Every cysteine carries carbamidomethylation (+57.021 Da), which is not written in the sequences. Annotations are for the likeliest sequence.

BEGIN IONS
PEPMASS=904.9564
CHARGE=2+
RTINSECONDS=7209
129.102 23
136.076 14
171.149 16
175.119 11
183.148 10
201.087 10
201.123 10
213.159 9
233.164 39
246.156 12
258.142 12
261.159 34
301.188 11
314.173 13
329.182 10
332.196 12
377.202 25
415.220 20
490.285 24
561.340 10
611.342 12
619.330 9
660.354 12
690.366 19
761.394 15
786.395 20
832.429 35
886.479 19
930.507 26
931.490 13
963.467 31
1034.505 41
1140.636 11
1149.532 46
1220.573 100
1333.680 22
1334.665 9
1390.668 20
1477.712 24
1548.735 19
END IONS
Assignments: y1 = 175.119 | int. EA = 201.087 | a2 = 233.164 | y2 = 246.156 | int. SGI = 258.142 | b2 = 261.159 | int. LASG = 329.182 | b3 = 332.196 | y5 = 660.354 | y6 = 761.394 | y7 = 832.429 | y8 = 963.467 | y9 = 1034.505 | y10 = 1149.532 | y11 = 1220.573 | y13 = 1390.668 | y14 = 1477.712 | y15 = 1548.735
Putative peptide: FLASGIADAMATWVEAR (almost certain, 99%)
PTMs: none; Explained intensity: 58%; Cleavages seen: 12 of 16; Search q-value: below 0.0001; Source protein: Glycerol dehydrogenase (gldA, A0ABM5LTC0); Measured neutral mass: 1807.898 Da; Order taken from the database: F1-L2, G5-I6, W13-E15

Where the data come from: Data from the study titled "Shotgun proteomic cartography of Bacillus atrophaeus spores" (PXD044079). The sample was prepared from Bacillus atrophaeus ATCC 9372. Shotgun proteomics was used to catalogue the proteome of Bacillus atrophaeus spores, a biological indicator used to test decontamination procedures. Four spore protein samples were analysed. Sample conditions: strain: ATCC 9372; material: spores; extract: SDS-PAGE single band, trypsin digest. Proteins were digested with trypsin. MS instrument: Q Exactive HF.